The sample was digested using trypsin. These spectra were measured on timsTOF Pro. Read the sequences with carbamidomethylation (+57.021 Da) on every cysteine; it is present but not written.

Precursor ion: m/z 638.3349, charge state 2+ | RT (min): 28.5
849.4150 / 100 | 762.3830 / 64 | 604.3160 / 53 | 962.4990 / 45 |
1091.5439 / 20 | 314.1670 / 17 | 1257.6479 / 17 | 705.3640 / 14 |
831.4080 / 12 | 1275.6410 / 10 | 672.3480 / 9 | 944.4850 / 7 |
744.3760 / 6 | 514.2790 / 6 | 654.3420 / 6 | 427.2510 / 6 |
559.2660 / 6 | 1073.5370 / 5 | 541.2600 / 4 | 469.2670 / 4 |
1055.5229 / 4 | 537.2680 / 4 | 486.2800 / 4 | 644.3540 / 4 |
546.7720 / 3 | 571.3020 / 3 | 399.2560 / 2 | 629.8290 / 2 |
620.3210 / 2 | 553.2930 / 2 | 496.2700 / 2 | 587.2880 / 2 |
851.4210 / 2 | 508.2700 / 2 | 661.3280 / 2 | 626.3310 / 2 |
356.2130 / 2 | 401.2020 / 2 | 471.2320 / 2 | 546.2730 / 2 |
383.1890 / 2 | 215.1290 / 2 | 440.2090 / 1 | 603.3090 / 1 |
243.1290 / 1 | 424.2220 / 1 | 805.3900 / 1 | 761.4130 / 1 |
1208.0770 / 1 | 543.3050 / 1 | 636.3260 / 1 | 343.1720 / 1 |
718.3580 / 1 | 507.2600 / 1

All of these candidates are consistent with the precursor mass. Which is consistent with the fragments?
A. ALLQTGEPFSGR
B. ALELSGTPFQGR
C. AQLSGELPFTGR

Answer: B (ALELSGTPFQGR).

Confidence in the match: 99%
Labelled peaks: 314.1670 b3 | 343.1720 y3-NH3 | 356.2130 int. LEL | 399.2560 a4 | 427.2510 b4 | 496.2700 b5-H2O | 507.2600 y4 | 514.2790 b5 | 537.2680 y10-H2O²⁺ | 543.3050 a6 | 546.2730 y10²⁺ | 553.2930 b6-H2O | 571.3020 b6 | 587.2880 y5-NH3 | 604.3160 y5 | 629.8290 precursor-NH3²⁺ | 644.3540 a7 | 654.3420 b7-H2O | 672.3480 b7 | 705.3640 y6 | 744.3760 y7-H2O | 762.3830 y7 | 831.4080 y8-H2O | 849.4150 y8 | 944.4850 y9-H2O | 962.4990 y9 | 1073.5370 y10-H2O | 1091.5439 y10